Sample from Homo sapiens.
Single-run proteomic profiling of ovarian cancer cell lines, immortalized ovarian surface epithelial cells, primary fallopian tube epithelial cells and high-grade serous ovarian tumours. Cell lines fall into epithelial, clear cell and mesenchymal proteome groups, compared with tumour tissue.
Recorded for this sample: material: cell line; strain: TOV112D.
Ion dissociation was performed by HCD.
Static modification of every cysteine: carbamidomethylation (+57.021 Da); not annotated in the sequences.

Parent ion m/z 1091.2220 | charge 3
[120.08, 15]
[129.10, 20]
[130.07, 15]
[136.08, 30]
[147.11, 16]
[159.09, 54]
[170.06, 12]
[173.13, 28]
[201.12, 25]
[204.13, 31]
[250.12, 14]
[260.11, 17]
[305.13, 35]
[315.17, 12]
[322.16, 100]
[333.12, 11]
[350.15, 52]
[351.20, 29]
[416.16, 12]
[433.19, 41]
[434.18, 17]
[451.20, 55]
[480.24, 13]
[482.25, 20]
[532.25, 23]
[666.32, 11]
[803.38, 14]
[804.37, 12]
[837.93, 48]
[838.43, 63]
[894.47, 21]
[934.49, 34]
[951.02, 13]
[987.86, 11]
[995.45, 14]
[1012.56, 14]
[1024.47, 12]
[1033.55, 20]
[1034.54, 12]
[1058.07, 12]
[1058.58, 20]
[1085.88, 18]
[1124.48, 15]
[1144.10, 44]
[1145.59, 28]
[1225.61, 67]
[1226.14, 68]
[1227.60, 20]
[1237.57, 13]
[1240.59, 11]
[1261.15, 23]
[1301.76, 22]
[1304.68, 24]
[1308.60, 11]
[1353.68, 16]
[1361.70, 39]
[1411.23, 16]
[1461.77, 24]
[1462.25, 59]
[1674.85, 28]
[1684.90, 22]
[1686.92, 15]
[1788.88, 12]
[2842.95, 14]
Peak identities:
y1	147.11
y2	204.13
y3	351.20
y4	482.25
y8	934.49
y9	1033.55
y14	1674.85
y14++	837.93
y15++	894.47
y16++	951.02
y18++	1058.07
y20++	1144.10
y22++	1261.15
y23++	1304.68
y24++	1361.70
y25++	1411.23
y26++	1461.77
b2	350.15
b3	451.20
y1-H2O	129.10
b3-H2O	433.19
b4-H2O	532.25
b7-H2O	804.37
b9-H2O	1024.47
a2	322.16
TV-CO internal	173.13
TV internal	201.12
TVN internal	315.17
immonium F	120.08
immonium Y	136.08
immonium W	159.09
y14++ M+1	838.43
y18++ M+1	1058.58
Proposed peptide: WYTVNSAYGDTIIIPCRLDVPQNLMFGK (0.99)
Formula: C149H227N37O42S2; Theoretical neutral mass: 3270.6206 Da; Matched intensity: 61%; Bonds covered: 16 of 27; Species: Homo sapiens